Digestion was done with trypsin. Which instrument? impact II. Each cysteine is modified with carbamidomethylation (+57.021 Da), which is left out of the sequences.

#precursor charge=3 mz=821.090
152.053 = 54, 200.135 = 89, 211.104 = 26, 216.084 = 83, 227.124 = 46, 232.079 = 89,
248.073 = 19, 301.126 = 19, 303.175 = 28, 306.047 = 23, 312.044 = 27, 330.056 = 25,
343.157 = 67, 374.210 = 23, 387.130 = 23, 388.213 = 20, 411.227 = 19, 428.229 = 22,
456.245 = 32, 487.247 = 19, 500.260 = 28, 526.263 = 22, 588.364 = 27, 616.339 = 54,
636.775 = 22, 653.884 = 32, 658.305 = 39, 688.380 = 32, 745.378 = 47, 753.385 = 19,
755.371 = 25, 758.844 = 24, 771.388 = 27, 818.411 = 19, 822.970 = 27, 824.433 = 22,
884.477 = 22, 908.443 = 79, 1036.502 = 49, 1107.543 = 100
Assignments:
- y2, 303.18
- y3, 374.21
- y5, 616.34
- y6, 745.38
- y7, 908.44
- y8, 1036.50
- y9, 1107.54
- b3, 343.16
- b4, 456.25
- b2-NH3, 211.10
- b7-NH3, 753.39
Suggested sequence: NLDLNSIIDEVKAQYEEIAQR
ID confidence: 90%
Other contenders: none
Elemental formula: C106H173N29O38; Theoretical neutral mass: 2460.2496 Da; Bonds covered: 9 of 20; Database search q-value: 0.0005; Measured neutral mass: 2460.248 Da; Order taken from the database: N1-D3, N5-K12, E17-I18, Q20-R21